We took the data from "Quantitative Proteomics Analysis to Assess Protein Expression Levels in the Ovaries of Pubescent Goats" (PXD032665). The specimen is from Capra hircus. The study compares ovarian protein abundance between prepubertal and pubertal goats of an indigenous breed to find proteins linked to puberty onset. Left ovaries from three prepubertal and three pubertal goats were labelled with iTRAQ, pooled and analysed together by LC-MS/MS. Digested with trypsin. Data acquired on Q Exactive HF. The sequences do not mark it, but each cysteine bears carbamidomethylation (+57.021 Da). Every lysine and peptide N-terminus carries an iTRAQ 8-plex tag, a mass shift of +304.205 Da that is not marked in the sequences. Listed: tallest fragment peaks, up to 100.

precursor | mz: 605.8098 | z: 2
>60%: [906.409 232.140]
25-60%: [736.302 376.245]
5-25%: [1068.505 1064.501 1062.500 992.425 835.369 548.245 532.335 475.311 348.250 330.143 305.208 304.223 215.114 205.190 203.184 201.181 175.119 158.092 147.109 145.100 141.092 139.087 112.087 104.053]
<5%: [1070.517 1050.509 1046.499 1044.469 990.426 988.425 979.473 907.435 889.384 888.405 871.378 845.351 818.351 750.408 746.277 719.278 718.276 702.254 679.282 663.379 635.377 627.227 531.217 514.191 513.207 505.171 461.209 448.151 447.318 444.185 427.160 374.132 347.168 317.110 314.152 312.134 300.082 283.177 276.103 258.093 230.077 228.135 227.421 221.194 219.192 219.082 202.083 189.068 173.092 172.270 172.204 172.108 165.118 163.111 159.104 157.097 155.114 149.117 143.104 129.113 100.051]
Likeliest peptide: AVGMSNDGR
ID confidence: almost certain, 99%
Also possible: n/a
Calculated mass: 1209.6079 Da
Error: -2.3 ppm
Share of listed intensity explained: 55%
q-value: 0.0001
Neutral mass: 1209.605 Da
Order not shown by the fragments: none
Identified fragments:
  232.140 y2
  376.245 b1
  736.302 y7
  835.369 y8
  158.092 y1-17
  175.119 y1
  532.335 b3
  475.311 b2
  112.087 imm R-17
  215.114 y2-17
  548.245 y5
  104.053 imm M
  348.250 a1
  330.143 y3-17
  444.185 y4-17
  347.168 y3
  719.278 y7-17
  531.217 y5-17
  447.318 a2
  230.077 internal ND
  663.379 b4
  679.282 y6
  202.083 internal SN
  979.473 b7
  157.097 internal VG
  189.068 internal GM
  818.351 y8-17
  129.113 imm R
  750.408 b5
  461.209 y4
  317.110 internal SND
  448.151 internal MSND
  374.132 internal SNDG